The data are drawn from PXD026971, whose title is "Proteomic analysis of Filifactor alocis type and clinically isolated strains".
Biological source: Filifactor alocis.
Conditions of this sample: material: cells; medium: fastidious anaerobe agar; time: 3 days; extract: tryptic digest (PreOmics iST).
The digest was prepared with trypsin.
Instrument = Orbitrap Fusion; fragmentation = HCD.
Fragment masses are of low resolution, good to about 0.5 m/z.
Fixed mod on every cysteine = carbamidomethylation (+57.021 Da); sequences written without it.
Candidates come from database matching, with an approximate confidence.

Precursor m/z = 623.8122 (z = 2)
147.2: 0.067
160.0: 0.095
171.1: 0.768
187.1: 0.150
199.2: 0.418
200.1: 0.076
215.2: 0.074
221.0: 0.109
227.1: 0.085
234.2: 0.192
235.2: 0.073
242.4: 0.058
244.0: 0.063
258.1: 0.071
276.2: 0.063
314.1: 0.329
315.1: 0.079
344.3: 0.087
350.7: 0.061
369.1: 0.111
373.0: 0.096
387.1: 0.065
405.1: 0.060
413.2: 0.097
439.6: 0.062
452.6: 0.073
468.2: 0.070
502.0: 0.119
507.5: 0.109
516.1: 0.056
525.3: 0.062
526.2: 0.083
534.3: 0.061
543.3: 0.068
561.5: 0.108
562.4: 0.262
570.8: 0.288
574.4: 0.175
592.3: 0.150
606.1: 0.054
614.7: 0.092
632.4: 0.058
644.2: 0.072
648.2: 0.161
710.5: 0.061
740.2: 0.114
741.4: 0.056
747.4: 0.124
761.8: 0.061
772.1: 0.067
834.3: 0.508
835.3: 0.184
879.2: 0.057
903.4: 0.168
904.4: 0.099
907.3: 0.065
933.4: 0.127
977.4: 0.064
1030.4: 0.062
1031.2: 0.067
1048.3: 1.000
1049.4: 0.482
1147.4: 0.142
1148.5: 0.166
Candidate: VVDVSVNEEEK (secure)
Modified residues: none
Formula: C52H87N13O22
Bond coverage: 10 of 10
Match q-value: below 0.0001
Taxon: Filifactor alocis
Observed mass: 1245.610 Da
Matched peaks: 147.2: y1, 171.1: a2, 199.2: b2, 258.1: y2-18, 276.2: y2, 314.1: b3, 387.1: y3-18, 405.1: y3, 413.2: b4, 534.3: y4, 574.4: y10(2+), 614.7: precursor-18(2+), 648.2: y5, 747.4: y6, 834.3: y7, 835.3: y7 iso1, 933.4: y8, 1030.4: y9-18, 1048.3: y9, 1049.4: y9 iso1, 1147.4: y10